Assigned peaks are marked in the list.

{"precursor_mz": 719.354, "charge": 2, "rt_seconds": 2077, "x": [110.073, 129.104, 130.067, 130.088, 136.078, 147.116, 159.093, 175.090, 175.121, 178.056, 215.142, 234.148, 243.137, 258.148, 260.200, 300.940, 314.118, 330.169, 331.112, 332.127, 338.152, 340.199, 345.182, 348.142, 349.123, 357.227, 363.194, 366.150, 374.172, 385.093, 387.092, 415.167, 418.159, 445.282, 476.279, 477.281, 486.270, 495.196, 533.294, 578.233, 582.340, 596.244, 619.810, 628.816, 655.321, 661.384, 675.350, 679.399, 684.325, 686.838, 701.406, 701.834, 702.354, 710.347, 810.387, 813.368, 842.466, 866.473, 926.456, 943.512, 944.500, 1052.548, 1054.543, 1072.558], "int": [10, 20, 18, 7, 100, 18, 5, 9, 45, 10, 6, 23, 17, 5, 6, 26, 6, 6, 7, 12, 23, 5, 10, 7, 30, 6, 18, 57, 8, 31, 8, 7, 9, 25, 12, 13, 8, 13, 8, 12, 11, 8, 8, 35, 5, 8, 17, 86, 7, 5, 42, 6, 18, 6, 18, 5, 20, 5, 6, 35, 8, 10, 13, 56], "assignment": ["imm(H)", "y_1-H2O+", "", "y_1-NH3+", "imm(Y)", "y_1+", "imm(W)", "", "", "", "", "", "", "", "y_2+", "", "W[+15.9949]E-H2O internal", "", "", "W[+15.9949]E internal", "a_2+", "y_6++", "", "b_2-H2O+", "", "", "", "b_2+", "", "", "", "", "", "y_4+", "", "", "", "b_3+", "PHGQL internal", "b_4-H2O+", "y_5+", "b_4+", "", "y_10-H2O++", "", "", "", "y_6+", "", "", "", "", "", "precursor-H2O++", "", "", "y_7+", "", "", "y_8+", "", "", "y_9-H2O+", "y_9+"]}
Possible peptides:
1. YW[+15.9949]ETYPHGQLK (confidence 0.75)

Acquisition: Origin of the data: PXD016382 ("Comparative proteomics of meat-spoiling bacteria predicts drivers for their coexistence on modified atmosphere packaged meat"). Sample conditions: material: bacterial cells; medium: meat simulation medium; time: exponential growth phase. Digestion: trypsin. Instrument = Q Exactive HF-X; fragmentation = HCD.